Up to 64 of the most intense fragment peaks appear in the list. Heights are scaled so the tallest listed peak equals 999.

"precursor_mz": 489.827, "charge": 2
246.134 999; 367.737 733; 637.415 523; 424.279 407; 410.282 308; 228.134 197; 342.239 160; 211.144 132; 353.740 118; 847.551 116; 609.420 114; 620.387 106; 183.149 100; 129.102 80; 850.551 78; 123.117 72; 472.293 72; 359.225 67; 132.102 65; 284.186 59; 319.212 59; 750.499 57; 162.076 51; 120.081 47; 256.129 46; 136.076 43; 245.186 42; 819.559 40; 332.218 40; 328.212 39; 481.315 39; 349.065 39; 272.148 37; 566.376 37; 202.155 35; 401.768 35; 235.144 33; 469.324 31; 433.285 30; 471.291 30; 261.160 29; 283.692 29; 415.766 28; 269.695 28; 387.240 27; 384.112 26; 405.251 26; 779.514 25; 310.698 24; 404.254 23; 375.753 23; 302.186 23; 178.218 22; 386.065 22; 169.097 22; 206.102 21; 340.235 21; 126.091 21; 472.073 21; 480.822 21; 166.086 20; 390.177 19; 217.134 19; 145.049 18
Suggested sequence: KARIPAPLL
Estimated probability: 0.99
Modified residues: none
Calculated mass: 977.6386 Da
Backbone bonds with an ion: 7 of 8
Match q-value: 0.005
Source protein: Transmembrane protein 102 (TMEM102, Q8N9M5)
Position in protein: 375-383
Neutral mass: 977.639 Da
What each peak is:
* 367.737 = b7++
* 637.415 = b6
* 424.279 = b8++
* 342.239 = y3
* 211.144 = int IP
* 847.551 = b8
* 609.420 = a6
* 620.387 = b6-NH3
* 183.149 = int IP-CO
* 850.551 = y8
* 359.225 = b7-NH3++
* 132.102 = y1
* 319.212 = b6++
* 245.186 = y2
* 819.559 = a8
* 481.315 = precursor-NH3++
* 566.376 = b5
* 469.324 = b4
* 283.692 = b5++
* 415.766 = b8-NH3++
* 779.514 = y7
* 310.698 = b6-NH3++
* 169.097 = int PA
* 480.822 = precursor-H2O++

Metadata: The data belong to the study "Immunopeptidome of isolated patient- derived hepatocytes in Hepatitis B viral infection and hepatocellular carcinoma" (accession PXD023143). The origin of the sample is Homo sapiens. Recorded for this sample: extract: HLA-I bound peptides (immunoprecipitation). No protease was used to prepare these peptides. MS instrument: Orbitrap Fusion Lumos | fragmentation: HCD.